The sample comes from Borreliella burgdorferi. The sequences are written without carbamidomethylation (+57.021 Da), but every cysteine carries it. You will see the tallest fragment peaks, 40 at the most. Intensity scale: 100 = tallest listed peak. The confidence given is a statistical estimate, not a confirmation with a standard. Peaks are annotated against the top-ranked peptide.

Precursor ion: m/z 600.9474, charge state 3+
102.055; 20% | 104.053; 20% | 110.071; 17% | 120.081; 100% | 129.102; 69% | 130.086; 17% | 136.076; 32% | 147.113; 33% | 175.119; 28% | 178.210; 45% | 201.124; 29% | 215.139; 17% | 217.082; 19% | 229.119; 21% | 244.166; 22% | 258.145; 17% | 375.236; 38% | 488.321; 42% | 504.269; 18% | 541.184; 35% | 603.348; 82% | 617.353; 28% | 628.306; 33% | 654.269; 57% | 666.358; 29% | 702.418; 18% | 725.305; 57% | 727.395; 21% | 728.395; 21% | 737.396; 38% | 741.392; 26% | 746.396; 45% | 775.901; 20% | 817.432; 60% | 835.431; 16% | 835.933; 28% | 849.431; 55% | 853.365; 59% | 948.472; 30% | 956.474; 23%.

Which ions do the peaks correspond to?
147.113 is y1+ +K; 504.269 is y4+ +DLE; 617.353 is y5+ +I; 746.396 is y6+ +E; 817.432 is y7+ +A; 948.472 is y8+ +M; 541.184 is b4+; 654.269 is b5+ +L; 725.305 is b6+ +A; 853.365 is b7+ +Q; 129.102 is y1-H2O+; 130.086 is y1-NH3+; 258.145 is y2-H2O+; 728.395 is y6-H2O+; 102.055 is immonium E; 104.053 is immonium M; 110.071 is immonium H

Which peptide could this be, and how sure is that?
{"[Acetyl]-N[Deamidated]MHDLAQMAEIDLEK": 0.90}